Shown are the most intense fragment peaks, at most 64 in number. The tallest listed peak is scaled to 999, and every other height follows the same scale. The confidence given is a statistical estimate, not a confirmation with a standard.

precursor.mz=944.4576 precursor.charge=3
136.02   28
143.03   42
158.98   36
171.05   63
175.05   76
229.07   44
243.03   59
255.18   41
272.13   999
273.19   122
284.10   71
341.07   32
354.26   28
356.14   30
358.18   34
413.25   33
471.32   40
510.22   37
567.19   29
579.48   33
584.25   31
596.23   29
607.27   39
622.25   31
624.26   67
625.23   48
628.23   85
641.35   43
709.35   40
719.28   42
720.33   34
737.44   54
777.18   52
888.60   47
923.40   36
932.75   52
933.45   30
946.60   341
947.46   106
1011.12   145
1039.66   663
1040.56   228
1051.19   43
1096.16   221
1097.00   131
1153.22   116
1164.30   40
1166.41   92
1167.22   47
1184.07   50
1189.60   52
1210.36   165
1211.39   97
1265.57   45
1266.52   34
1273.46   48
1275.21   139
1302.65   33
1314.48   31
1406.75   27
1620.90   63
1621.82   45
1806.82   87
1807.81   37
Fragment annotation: y_1 at 175.05; y_2 at 272.13; y_5 at 628.23; y_11²⁺ at 719.28; y_15²⁺ at 946.60; y_16²⁺ at 1011.12; y_17²⁺ at 1039.66; y_18²⁺ at 1096.16; y_19²⁺ at 1153.22; y_20²⁺ at 1210.36; b_2 at 171.05; b_3 at 284.10; b_4 at 413.25; b_6 at 641.35; y_2-NH3 at 255.18; y_10-NH3 at 1273.46; y_21-H2O²⁺ at 1265.57; b_5-NH3 at 510.22; b_6-NH3 at 624.26; b_9-NH3 at 923.40; a_2 at 143.03; imm. Y at 136.02
Rank 1: GLLENNLGEPIEDFMRPYDLQDPR (99%)
Mods: none
Molecular formula: C124H191N33O41S
Share of listed intensity explained: 59%
Order taken from the database: G1-L2, P10-D13, F14-D19, L20-D22

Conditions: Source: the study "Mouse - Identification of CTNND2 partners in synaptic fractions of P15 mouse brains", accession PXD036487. Sample: Mus musculus. The sample: strain: Swiss; material: brain synaptic membrane fraction; time: postnatal day 15. Proteolysis was carried out with trypsin. Instrument used: Orbitrap Fusion. Fragmentation used: HCD. MS2 resolution: low (0.5 m/z tolerance).